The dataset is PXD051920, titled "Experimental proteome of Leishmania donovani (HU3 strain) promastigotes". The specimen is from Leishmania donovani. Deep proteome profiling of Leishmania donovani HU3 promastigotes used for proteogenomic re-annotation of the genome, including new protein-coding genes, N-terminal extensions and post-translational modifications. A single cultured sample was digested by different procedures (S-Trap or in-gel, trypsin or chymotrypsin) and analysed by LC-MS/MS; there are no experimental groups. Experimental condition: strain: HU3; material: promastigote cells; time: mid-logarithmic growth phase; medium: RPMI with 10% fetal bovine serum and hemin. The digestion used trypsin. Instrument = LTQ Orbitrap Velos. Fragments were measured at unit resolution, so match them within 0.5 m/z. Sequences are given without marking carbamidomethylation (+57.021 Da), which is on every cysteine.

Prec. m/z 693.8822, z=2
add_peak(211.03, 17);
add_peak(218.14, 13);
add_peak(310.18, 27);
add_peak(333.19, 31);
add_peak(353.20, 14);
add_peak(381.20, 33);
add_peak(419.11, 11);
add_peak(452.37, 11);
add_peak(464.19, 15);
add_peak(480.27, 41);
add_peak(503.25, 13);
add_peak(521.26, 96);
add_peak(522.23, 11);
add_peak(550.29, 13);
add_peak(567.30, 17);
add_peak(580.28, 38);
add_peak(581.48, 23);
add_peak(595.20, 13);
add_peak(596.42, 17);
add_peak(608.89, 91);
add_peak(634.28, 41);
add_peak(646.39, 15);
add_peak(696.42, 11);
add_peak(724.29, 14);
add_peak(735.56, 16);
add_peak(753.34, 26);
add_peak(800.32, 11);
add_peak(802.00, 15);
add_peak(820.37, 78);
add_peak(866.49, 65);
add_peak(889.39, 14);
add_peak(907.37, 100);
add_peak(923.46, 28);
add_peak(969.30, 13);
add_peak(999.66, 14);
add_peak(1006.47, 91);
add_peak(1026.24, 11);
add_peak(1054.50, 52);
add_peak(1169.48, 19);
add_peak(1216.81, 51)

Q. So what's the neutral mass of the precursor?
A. Using (m/z − 1.00728) × 2, the mass is 1385.750 Da.

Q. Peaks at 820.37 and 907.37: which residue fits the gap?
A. Gap 87.00: serine (S), residue mass 87.03.

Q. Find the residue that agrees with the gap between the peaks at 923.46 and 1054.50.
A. Observed 131.04, residue mass 131.04, matched to methionine (M).

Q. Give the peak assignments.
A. 218.14 [y2 +AK], 333.19 [y3 +D], 464.19 [y4 +M], 521.26 [y5 +G], 634.28 [y6 +L], 820.37 [y7 +W], 907.37 [y8 +S], 1006.47 [y9 +V], 1216.81 [y11 +PI], 608.89 [y11(2+)], 381.20 [b4], 480.27 [b5 +V], 567.30 [b6 +S], 753.34 [b7 +W], 866.49 [b8 +L], 923.46 [b9 +G], 1054.50 [b10 +M], 1169.48 [b11 +D], 503.25 [y5-18], 889.39 [y8-18], 353.20 [a4], 452.37 [a5], 522.23 [y5 13C]

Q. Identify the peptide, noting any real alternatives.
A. {"VAPIVSWLGMDAK": "99%"}

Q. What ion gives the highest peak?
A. The ion y8 accounts for m/z 907.37: the last 8 residues (SWLGMDAK), charge 1+.

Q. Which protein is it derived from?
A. Domain found in IF2B/IF5 family protein (CGC20_2380, A0A3Q8IE42), residues 363 to 375.